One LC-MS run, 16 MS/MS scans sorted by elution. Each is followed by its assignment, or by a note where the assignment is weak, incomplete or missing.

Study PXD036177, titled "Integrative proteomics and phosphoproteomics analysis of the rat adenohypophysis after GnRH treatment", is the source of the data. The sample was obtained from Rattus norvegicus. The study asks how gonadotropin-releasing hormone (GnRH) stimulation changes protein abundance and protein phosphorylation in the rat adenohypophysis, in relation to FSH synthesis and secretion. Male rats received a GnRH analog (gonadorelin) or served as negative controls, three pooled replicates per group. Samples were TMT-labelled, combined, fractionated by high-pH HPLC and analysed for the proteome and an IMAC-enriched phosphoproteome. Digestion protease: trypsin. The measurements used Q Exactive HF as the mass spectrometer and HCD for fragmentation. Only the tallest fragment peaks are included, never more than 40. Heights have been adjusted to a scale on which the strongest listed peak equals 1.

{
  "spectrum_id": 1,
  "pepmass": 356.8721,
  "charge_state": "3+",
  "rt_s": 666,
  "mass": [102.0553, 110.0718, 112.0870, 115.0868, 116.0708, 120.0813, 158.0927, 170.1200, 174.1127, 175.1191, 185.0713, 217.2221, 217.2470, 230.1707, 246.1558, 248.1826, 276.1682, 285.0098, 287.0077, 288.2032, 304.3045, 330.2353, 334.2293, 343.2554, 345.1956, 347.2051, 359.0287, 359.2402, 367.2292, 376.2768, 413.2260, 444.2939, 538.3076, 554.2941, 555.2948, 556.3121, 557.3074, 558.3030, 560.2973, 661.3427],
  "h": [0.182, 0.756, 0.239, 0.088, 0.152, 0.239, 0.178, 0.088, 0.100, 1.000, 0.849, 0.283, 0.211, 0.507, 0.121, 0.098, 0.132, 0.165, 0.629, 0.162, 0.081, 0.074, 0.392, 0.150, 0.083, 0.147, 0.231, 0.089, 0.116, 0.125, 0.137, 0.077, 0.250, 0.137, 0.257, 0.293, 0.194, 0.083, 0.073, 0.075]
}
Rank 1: (tmt)-HEDVIAR
Match confidence: 95%
Lower-ranked matches: none found
Mass error: +1.7 ppm | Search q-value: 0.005
Ions assigned:
ion	m/z
immonium E	102.0553
immonium H	110.0718
immonium R-NH3	112.0870
y1-NH3	158.0927
y1	175.1191
intact tag	230.1707
y2	246.1558
y3	359.2402
b1	367.2292
y5-NH3	556.3121

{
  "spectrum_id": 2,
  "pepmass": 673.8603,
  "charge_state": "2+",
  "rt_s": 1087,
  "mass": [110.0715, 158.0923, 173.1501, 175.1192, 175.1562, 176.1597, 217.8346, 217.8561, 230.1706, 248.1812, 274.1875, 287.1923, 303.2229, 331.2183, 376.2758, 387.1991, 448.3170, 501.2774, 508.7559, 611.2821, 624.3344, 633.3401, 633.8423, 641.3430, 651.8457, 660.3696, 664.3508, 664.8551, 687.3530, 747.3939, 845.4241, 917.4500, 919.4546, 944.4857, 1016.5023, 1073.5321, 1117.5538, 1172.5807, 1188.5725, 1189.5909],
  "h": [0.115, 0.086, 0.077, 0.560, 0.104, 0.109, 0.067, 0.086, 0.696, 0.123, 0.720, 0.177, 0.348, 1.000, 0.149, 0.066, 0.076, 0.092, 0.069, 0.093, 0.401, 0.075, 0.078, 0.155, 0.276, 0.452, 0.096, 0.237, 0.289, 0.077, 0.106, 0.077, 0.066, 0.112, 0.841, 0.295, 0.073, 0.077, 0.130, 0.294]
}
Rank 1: (tmt)-TPGSDGTVEVR
Match confidence: 99%
Lower-ranked matches: none found
Mass error: +1.5 ppm | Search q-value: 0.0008 | Taxon: Rattus norvegicus
Ions assigned:
ion	m/z
y1-NH3	158.0923
y1	175.1192
intact tag	230.1706
y2	274.1875
a1	303.2229
b1	331.2183
y10 2+	508.7559
y6	660.3696
p-H2O 2+	664.8551
b5	687.3530
b7	845.4241
y9	919.4546
b8	944.4857
y10	1016.5023
b9	1073.5321

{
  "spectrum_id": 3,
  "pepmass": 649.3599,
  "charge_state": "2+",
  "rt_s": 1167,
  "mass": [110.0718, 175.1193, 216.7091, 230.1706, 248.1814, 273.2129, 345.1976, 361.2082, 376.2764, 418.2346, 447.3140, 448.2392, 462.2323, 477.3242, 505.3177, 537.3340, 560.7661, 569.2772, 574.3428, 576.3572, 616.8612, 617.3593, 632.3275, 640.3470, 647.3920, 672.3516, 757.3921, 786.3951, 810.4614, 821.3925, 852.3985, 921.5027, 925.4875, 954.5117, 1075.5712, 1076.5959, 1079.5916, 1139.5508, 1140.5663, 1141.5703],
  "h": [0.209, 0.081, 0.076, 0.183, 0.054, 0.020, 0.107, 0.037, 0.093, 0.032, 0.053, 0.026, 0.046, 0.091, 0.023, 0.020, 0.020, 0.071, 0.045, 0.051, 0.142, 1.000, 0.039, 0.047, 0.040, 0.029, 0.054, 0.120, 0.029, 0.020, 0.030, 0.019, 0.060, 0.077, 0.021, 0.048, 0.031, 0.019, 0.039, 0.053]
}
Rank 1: (tmt)-M(ox)ESIDTK(tmt)
Match confidence: 85%
Lower-ranked matches: (tmt)-M(ox)LSESEK(tmt) (5%)
More than one peptide fits the precursor and some of the fragments.
Mass error: +4.0 ppm | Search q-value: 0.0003
Ions assigned, taking the likeliest candidate:
ion	m/z
intact tag	230.1706
y1	376.2764
y2	477.3242
y3-H2O	574.3428
p-CH4SO 2+	617.3593
p-H2O 2+	640.3470
b5-CH4SO	757.3921
b5	821.3925
y6	921.5027

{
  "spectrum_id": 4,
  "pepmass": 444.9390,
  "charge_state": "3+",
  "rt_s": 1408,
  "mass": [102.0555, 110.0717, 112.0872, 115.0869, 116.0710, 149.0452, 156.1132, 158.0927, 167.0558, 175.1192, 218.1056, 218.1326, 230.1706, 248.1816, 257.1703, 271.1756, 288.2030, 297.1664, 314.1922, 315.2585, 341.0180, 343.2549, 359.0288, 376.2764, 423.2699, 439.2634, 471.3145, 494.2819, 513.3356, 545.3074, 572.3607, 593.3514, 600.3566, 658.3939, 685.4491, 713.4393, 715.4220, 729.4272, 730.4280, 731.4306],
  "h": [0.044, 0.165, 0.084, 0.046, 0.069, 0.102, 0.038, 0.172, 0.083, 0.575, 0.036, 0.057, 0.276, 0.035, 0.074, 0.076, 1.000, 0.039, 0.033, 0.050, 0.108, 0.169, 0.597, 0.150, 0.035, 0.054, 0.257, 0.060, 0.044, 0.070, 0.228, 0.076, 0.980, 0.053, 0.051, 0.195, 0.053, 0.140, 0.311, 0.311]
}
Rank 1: (tmt)-YTVLNHK(tmt)
Match confidence: 90%
Lower-ranked matches: none found
Mass error: -1.2 ppm | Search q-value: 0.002 | Taxon: Rattus norvegicus
Ions assigned:
ion	m/z
immonium H	110.0717
intact tag	230.1706
y2 2+	257.1703
y3 2+	314.1922
y1	376.2764
p-NH3 3+	439.2634
b2	494.2819
y2	513.3356
b3	593.3514

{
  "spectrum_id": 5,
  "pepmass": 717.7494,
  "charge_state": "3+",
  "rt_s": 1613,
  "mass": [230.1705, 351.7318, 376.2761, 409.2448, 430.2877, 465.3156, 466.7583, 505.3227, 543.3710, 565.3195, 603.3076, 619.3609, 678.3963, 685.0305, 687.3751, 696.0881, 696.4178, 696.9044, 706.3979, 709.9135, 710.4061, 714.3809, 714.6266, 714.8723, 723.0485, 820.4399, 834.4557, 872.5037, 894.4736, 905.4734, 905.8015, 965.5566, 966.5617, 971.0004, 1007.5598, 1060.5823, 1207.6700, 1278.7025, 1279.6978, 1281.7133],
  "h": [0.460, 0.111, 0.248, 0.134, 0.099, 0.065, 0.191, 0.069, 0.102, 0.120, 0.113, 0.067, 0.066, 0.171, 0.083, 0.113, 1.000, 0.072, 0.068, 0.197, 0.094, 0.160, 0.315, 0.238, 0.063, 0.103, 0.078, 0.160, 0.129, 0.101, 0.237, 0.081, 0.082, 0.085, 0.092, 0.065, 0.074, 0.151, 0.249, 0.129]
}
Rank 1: (tmt)-TLQK(tmt)PESAVSM(ox)EK(tmt)
Match confidence: 90%
Lower-ranked matches: none found
Mass error: +1.8 ppm | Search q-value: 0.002
Ions assigned:
ion	m/z
intact tag	230.1705
y1	376.2761
b4 2+	465.3156
y2	505.3227
y9-NH3 2+	603.3076
p-CH4SO 3+	696.4178
y5-H2O	820.4399

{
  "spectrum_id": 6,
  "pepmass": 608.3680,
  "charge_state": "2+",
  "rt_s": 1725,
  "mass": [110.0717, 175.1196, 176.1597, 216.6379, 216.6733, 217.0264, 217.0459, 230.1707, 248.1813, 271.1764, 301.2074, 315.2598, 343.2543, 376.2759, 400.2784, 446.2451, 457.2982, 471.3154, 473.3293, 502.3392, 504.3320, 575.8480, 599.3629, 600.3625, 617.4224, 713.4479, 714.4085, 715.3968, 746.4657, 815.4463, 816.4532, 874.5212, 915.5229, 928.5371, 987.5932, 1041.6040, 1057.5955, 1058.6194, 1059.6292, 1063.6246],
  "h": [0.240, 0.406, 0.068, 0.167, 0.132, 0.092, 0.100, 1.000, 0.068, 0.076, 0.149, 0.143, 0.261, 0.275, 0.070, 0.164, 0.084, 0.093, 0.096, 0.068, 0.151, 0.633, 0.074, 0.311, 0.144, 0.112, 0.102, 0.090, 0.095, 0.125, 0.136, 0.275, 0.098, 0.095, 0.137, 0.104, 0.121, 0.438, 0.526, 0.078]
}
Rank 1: (tmt)-AVGQETLLR
Match confidence: 99%
Lower-ranked matches: none found
Mass error: +2.4 ppm | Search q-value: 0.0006 | Taxon: Rattus norvegicus
Ions assigned:
ion	m/z
y1	175.1196
intact tag	230.1707
y2-NH3	271.1764
b1	301.2074
b2	400.2784
b3	457.2982
y4	502.3392
p-H2O 2+	599.3629
b5	714.4085
b6	815.4463
y7	816.4532
y8	915.5229
b7	928.5371
b8	1041.6040

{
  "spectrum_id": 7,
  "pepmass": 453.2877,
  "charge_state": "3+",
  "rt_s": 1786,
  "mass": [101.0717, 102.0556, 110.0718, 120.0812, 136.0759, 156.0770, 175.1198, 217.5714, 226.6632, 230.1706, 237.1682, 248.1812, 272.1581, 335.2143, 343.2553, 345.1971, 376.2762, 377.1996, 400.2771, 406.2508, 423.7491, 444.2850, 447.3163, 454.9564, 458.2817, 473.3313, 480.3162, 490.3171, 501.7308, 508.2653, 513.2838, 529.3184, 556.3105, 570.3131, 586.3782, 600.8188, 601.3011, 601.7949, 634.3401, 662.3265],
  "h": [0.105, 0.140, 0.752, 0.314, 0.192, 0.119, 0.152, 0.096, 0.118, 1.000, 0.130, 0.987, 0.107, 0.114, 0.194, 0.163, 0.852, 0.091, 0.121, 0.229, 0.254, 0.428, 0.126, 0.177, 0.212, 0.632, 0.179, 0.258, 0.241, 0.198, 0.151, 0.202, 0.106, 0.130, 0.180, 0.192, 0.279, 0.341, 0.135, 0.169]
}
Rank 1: (tmt)-TVGVVEAPK(tmt)
Match confidence: 60%
Lower-ranked matches: (tmt)-AVAFRHAK(tmt) (5%)
More than one peptide fits the precursor and some of the fragments.
Ions assigned, taking the likeliest candidate:
ion	m/z
immonium E	102.0556
intact tag	230.1706
y2 2+	237.1682
y1	376.2762
y2	473.3313
b4	586.3782

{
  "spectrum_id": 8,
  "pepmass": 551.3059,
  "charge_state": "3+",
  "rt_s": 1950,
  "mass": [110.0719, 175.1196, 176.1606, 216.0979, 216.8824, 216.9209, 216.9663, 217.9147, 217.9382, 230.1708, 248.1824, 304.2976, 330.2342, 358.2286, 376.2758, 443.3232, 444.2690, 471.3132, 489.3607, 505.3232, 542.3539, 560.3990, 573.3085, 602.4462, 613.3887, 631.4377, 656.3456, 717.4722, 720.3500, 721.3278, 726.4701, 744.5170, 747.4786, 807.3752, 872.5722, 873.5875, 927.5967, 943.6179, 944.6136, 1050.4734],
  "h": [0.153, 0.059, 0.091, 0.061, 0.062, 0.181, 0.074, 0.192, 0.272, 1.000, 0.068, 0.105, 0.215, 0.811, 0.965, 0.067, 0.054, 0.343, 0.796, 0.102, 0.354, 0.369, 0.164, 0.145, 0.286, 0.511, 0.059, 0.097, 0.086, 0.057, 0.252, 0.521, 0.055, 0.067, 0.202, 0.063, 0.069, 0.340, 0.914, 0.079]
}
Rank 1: (tmt)-VDEM(ox)SQDIIK(tmt)
Match confidence: 99%
Lower-ranked matches: none found
Mass error: +3.3 ppm | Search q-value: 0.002
Ions assigned:
ion	m/z
intact tag	230.1708
y1	376.2758
b2	444.2690
y2	489.3607
b3	573.3085
y3	602.4462
b4-CH4SO	656.3456
y4	717.4722
b4	720.3500
b5	807.3752
b7	1050.4734

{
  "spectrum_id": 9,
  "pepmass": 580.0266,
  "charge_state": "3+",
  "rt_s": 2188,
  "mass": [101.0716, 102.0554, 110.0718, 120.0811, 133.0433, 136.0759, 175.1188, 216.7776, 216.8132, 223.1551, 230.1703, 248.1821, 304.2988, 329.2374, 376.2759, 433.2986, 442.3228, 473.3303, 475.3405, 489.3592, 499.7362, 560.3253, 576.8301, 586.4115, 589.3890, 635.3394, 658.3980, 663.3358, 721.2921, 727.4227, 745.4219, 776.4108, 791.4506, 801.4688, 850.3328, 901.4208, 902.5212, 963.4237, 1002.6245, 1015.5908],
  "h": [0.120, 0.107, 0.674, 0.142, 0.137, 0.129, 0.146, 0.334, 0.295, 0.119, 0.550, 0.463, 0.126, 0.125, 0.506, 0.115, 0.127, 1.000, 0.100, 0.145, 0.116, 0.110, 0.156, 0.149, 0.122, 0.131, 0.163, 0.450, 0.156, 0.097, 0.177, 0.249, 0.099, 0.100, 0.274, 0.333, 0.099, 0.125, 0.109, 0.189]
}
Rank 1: (tmt)-TTQIQTIHIPK(tmt)
Match confidence: 99%
Lower-ranked matches: none found
Mass error: +1.4 ppm | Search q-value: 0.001
Ions assigned:
ion	m/z
immonium Q	101.0716
immonium H	110.0718
intact tag	230.1703
y1	376.2759
y2	473.3303
b3	560.3253
b8 2+	576.8301
y3	586.4115
b5	801.4688
b6	902.5212
b7	1015.5908
Likely co-fragmented peptide: (tmt)-SVSC(cam)ILEEC(cam)EQR/3 at m/z 580.28, with y1 175.1188, b4 663.3358, y5 721.2921, y6 850.3328, y7 963.4237

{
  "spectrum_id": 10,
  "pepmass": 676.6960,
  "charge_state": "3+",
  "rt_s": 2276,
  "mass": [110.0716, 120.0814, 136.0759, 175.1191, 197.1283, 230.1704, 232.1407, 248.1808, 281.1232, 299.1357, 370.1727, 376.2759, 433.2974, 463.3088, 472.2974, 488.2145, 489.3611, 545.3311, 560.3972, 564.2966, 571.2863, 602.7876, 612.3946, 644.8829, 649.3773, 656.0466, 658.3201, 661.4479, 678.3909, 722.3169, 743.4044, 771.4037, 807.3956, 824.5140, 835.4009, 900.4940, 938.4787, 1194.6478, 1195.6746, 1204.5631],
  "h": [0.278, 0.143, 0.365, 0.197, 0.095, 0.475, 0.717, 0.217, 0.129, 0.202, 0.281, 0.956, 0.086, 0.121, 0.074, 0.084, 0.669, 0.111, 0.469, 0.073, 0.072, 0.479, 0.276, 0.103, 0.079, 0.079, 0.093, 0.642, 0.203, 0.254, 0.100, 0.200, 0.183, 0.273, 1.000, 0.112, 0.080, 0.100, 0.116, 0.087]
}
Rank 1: (tmt)-AC(cam)M(ox)GGLPSNAYTAIK(tmt)
Match confidence: 99%
Lower-ranked matches: none found
Mass error: +3.7 ppm | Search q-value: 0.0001 | Taxon: Rattus norvegicus
Ions assigned:
ion	m/z
immonium Y	136.0759
intact tag	230.1704
int PSN-H2O	281.1232
int PSN	299.1357
int PSNA	370.1727
y1	376.2759
y2	489.3611
y3	560.3972
y10-H2O 2+	644.8829
b5-CH4SO	658.3201
y4	661.4479
b5	722.3169
b6-CH4SO	771.4037
y5	824.5140
b6	835.4009
b10	1204.5631

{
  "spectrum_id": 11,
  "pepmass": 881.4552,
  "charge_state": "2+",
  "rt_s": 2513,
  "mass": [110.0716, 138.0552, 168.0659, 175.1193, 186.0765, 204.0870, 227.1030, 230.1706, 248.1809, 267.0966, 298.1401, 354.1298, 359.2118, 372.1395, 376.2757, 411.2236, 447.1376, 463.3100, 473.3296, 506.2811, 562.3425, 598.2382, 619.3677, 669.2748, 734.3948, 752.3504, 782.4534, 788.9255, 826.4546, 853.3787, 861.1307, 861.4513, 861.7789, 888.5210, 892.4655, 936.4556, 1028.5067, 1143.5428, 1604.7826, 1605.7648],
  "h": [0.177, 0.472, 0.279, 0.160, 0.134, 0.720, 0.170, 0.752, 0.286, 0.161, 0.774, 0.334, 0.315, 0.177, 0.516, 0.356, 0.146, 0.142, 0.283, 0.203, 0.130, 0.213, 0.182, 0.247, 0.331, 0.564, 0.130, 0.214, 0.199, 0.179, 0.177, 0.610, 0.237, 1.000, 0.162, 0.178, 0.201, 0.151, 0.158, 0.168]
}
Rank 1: (tmt)-EFIDSDFSESK(tmt)
Match confidence: 99%
Lower-ranked matches: none found
Mass error: +4.8 ppm | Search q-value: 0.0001 | Taxon: Rattus norvegicus
Ions assigned:
ion	m/z
intact tag	230.1706
b1	359.2118
y1	376.2757
y2	463.3100
b2	506.2811
b3	619.3677
b4	734.3948
y5	826.4546
b6	936.4556
y7	1028.5067
y8	1143.5428

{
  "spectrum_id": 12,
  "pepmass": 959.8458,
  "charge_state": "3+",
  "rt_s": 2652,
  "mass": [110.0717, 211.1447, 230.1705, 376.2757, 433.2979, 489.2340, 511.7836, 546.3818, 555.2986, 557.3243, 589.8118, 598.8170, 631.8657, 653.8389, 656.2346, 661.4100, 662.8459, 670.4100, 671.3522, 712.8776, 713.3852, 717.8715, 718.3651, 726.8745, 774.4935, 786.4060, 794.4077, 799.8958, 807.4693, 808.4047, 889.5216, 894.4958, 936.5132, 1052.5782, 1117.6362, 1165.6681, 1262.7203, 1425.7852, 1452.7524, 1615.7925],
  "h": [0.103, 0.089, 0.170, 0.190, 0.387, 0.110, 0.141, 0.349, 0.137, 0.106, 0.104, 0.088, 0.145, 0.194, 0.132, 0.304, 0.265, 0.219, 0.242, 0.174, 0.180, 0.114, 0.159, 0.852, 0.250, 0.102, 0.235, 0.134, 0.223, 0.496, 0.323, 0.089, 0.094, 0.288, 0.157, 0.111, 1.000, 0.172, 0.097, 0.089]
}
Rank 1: (tmt)-AQQIHSQSSQQYPLYDLDLGK(tmt)
Match confidence: 99%
Lower-ranked matches: none found
Mass error: +2.8 ppm | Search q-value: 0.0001 | Taxon: Rattus norvegicus
Ions assigned:
ion	m/z
immonium H	110.0717
int PL	211.1447
intact tag	230.1705
y1	376.2757
y2	433.2979
int PLYD	489.2340
b7 2+	511.7836
y3	546.3818
b8 2+	555.2986
b3	557.3243
b9-H2O 2+	589.8118
b9 2+	598.8170
y9 2+	631.8657
b10-H2O 2+	653.8389
y4	661.4100
b10 2+	662.8459
b4	670.4100
b11-H2O 2+	717.8715
b11-NH3 2+	718.3651
b11 2+	726.8745
y5	774.4935
b12-NH3 2+	799.8958
b5	807.4693
b12 2+	808.4047
y6	889.5216
b6	894.4958
y7	1052.5782
y8	1165.6681
y9	1262.7203
y10	1425.7852
b11	1452.7524
b12	1615.7925

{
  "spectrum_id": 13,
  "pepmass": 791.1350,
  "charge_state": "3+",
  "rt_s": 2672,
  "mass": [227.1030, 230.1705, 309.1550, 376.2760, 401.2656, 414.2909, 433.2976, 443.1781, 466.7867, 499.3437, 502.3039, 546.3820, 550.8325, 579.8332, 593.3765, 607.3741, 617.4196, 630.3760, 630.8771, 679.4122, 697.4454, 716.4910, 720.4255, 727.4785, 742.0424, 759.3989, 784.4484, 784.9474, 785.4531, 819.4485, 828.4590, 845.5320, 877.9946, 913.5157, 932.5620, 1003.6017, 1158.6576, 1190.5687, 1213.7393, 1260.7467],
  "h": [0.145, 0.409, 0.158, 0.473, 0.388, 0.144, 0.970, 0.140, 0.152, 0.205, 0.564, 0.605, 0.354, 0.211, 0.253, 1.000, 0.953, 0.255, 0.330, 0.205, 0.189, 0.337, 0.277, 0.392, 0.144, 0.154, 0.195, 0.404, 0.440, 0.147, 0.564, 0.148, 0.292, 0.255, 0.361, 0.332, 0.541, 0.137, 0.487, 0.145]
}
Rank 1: (tmt)-VK(tmt)DMAPLPESEVALGK(tmt)
Match confidence: 99%
Lower-ranked matches: none found
Mass error: +1.3 ppm | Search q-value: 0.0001 | Taxon: Rattus norvegicus
Ions assigned:
ion	m/z
int PE	227.1030
intact tag	230.1705
y1	376.2760
b3 2+	401.2656
y2	433.2976
int PESE	443.1781
b4 2+	466.7867
b5 2+	502.3039
y3	546.3820
b6 2+	550.8325
y9 2+	579.8332
b7 2+	607.3741
y4	617.4196
y5	716.4910
b9 2+	720.4255
p-NH3 3+	785.4531
b11-H2O 2+	819.4485
b11 2+	828.4590
y6	845.5320
b12 2+	877.9946
b13 2+	913.5157
b4	932.5620
b5	1003.6017
y9	1158.6576
b7	1213.7393

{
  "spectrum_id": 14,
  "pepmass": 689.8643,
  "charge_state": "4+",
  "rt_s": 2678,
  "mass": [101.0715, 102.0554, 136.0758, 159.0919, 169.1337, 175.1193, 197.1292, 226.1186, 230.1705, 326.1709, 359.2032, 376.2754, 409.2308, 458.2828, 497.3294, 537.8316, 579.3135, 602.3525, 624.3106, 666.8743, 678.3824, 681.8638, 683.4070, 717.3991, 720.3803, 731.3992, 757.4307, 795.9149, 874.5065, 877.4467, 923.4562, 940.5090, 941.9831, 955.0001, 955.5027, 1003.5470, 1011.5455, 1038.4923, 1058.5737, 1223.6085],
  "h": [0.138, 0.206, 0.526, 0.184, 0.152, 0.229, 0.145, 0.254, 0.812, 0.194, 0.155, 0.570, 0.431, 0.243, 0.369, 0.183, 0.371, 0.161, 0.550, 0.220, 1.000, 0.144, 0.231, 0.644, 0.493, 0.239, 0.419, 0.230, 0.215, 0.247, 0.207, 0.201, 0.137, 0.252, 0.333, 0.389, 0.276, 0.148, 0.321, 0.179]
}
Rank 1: (tmt)-YWVPVEYEEEEK(tmt)PEDK(tmt)
Match confidence: 99%
Lower-ranked matches: none found
Mass error: +2.9 ppm | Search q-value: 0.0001 | Taxon: Rattus norvegicus
Ions assigned:
ion	m/z
immonium E	102.0554
immonium Y	136.0758
immonium W	159.0919
int VP-CO	169.1337
int VP	197.1292
intact tag	230.1705
int PVE	326.1709
y4 2+	359.2032
y1	376.2754
y5 2+	537.8316
b2	579.3135
y6 2+	602.3525
y7 2+	666.8743
b3	678.3824
y4	717.3991
y8 2+	731.3992
b4-H2O	757.4307
y9 2+	795.9149
b5	874.5065
y10 2+	877.4467
b6	1003.5470

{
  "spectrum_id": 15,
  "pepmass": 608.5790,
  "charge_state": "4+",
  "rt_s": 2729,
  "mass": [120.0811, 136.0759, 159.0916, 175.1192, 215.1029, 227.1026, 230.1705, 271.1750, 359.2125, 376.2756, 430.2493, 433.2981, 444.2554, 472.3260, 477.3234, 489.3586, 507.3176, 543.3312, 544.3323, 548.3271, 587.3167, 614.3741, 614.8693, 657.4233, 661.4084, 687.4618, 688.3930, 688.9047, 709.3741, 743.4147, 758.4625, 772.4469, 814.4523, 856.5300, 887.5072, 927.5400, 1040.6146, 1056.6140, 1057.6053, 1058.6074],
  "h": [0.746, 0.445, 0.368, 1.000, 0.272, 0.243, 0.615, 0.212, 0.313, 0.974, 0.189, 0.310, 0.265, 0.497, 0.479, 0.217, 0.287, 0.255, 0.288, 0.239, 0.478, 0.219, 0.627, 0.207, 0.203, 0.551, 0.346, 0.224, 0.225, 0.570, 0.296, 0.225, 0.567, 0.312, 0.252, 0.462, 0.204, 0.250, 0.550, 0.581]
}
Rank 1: (tmt)-SVQLTWTPGDDNNSPITK(tmt)
Match confidence: 90%
Lower-ranked matches: none found
Mass error: +3.0 ppm | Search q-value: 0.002
Ions assigned:
ion	m/z
immonium W	159.0916
intact tag	230.1705
y1	376.2756
y2	477.3234
b3	544.3323
b4	657.4233
y4	687.4618
b5	758.4625
Likely co-fragmented peptide: (tmt)-EAIAEALLR/2 at m/z 607.87, with y1 175.1192, b2 430.2493, y4 472.3260, b3 543.3312, b4 614.3741, b5 743.4147, b6 814.4523, y8 856.5300, b7 927.5400, b8 1040.6146

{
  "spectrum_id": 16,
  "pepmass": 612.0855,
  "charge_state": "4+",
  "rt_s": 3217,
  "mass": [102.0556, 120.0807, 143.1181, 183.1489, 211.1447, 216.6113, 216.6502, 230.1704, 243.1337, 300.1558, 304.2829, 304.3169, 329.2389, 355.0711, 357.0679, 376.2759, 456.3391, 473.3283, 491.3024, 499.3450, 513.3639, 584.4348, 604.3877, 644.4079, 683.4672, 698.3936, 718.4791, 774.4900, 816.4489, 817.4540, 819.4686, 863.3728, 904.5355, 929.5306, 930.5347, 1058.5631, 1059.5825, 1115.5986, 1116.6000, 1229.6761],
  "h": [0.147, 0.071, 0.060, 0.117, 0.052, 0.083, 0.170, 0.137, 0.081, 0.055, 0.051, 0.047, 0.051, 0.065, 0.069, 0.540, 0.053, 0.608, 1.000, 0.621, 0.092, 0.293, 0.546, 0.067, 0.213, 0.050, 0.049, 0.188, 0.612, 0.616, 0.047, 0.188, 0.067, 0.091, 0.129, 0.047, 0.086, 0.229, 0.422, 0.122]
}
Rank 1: (tmt)-GTDEC(cam)AIESIAMAAIPIPK(tmt)
Match confidence: 60%
Lower-ranked matches: none found
Ions assigned:
ion	m/z
immonium E	102.0556
intact tag	230.1704
y1	376.2759
y2	473.3283
y4	683.4672
b6	863.3728
Likely co-fragmented peptide: (tmt)-LLGMGDIEGLIDK(tmt)/3 at m/z 611.36, with b2 456.3391, y2 491.3024, y3 604.3877, y5 774.4900, b6 816.4489, b7 929.5306, b9 1115.5986